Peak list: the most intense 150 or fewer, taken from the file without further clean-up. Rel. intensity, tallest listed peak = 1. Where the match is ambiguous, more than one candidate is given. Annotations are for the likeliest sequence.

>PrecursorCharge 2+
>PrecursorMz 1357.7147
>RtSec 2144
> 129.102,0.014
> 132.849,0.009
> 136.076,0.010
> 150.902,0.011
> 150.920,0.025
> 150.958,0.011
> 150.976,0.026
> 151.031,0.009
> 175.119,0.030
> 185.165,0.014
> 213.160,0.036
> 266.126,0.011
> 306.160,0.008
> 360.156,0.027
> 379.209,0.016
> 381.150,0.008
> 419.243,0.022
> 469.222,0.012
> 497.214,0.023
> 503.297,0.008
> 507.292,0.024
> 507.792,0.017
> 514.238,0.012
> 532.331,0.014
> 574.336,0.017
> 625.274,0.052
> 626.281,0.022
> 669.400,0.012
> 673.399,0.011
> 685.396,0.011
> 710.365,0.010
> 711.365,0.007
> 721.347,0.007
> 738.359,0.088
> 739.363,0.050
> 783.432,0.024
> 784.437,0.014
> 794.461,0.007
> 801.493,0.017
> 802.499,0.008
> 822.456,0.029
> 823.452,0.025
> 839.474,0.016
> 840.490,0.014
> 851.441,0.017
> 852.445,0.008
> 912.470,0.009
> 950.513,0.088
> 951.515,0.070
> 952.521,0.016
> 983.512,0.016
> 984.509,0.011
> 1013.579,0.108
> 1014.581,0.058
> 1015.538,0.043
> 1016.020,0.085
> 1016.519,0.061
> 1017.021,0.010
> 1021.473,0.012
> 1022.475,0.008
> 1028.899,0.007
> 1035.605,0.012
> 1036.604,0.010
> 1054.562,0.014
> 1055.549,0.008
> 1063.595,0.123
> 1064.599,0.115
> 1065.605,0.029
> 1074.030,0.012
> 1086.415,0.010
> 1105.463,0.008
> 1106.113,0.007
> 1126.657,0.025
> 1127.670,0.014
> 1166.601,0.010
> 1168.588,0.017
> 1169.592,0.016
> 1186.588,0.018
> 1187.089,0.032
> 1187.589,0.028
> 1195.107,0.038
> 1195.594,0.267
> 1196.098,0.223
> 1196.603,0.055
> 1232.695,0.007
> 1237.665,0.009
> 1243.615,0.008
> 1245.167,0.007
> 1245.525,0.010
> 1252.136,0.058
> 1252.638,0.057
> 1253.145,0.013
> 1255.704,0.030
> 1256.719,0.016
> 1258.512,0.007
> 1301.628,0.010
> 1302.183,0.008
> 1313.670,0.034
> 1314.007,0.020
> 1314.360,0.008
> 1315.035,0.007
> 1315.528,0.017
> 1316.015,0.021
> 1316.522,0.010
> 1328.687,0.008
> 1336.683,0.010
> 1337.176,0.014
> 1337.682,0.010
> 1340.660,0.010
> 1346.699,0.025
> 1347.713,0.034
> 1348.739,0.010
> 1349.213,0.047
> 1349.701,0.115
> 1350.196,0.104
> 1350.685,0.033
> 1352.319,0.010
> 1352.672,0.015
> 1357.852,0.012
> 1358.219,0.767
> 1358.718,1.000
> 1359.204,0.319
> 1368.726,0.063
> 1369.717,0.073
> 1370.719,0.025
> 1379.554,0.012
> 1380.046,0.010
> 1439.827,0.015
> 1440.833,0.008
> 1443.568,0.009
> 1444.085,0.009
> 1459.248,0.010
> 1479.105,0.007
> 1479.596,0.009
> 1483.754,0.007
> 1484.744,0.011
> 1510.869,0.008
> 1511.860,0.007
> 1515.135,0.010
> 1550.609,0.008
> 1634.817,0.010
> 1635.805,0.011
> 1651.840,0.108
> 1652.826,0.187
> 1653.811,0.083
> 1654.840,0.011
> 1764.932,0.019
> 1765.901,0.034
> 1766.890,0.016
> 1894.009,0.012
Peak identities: y1 at 175.119, a2 at 185.165, b2 at 213.160, y2 at 306.160, internal PFD at 360.156, internal HQI at 379.209, internal DHQ at 381.150, y3 at 419.243, internal PFDH at 497.214, y4 at 532.331, internal PFDHQ at 625.274, internal PFDHQ isotope at 626.281, y5 at 669.400, b6 at 685.396, internal PFDHQI at 738.359, internal PFDHQI isotope at 739.363, y6 at 783.432, y6 isotope at 784.437, a7 at 794.461, b7 at 822.456, b7 isotope at 823.452, y7 at 912.470, b8 at 950.513, b8 isotope at 951.515, b8 2nd isotope at 952.521, y8 at 983.512, y8 isotope at 984.509, y18^2+ at 1015.538, a9 at 1035.605, a9 isotope at 1036.604, y9 at 1054.562, b9 at 1063.595, b9 isotope at 1064.599, b9 2nd isotope at 1065.605, y10 at 1168.588, y10 isotope at 1169.592, y21-NH3^2+ at 1186.588, y21-NH3^2+ isotope at 1187.089, y21-NH3^2+ 2nd isotope at 1187.589, y21^2+ at 1195.107, b12-H2O at 1328.687, b12 at 1346.699, b12 isotope at 1347.713, precursor-NH3^2+ at 1349.213, y12 at 1368.726, y13 at 1483.754, y13 isotope at 1484.744, y15-NH3 at 1634.817, y15 at 1651.840, y16 at 1764.932
Peptide call: IVIPFDHQIPADSINAAENHILMR, 99%
Mods: none
Share of listed intensity explained: 25%
Cleavages seen: 18 of 23
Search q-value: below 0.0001
Protein: 3-isopropylmalate dehydratase large subunit (leuC, Q6LY44)
Residues: 60-83
Organism: Methanococcus maripaludis
Measured neutral mass: 2713.415 Da
Order not fixed by the main ion series: I1-V2, P4-D6, P10-A11, S13-I14

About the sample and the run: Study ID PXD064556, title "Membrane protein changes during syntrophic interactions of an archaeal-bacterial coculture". Organisms in this study: Nitratidesulfovibrio vulgaris str. Hildenborough and Methanococcus maripaludis S2. The sample: treatment: monoculture; material: whole cells; medium: CCMA medium, anaerobic, 37 °C; time: stationary phase. The peptides result from digestion with trypsin. Note that the data were acquired on Orbitrap Exploris 480 with HCD fragmentation.